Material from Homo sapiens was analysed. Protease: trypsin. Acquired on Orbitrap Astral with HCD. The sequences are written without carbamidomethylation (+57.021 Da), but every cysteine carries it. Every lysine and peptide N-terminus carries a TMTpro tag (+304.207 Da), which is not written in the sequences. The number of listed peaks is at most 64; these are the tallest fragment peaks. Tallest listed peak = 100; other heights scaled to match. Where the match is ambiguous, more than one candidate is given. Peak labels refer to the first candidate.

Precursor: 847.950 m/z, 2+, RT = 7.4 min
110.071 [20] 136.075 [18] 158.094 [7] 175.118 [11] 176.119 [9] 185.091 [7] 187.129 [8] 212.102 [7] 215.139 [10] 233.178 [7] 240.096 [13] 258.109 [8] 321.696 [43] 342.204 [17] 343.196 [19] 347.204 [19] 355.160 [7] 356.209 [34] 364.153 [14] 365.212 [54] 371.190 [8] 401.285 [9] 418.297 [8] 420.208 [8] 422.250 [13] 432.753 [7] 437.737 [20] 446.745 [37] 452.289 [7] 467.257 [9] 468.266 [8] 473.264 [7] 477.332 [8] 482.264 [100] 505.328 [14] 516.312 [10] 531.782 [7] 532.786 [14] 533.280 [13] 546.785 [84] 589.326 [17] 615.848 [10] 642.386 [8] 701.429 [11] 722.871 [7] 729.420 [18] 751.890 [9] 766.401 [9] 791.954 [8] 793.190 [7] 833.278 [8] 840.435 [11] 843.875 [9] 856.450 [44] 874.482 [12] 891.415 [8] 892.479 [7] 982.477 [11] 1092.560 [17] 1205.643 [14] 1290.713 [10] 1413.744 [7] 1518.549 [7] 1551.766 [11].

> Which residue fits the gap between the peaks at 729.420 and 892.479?
Here the gap is 163.059, a match for tyrosine (Y) with its residue mass of 163.063.

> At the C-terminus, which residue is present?
That is leucine or isoleucine (L/I).

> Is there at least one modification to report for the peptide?
No modification to report.

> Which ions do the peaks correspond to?
mz,ion
418.30,b(1) +I
505.33,b(2) +S
642.39,b(3) +H
729.42,b(4) +S
892.48,b(5) +Y
482.26,b(6)^2+ +A
1092.56,b(7) +E
546.79,b(7)^2+
1205.64,b(8) +I
215.14,y(2)-18
343.20,y(3)-18
473.26,b(6)-18^2+
722.87,b(10)-18^2+
477.33,a(2)
371.19,IEQ internal
110.07,H immonium
136.08,Y immonium

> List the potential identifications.
ISHSYAEIEQTI (near certain, 99%)

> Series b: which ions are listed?
b1, b2, b3, b4, b5, b6, b7 and b8.

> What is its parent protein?
Ankyrin-2 (ANK2, Q01484), residues 3660 to 3671.

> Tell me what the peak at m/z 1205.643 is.
Ion b(8) is the peak at m/z 1205.643: the first 8 residues (ISHSYAEI), charge 1+.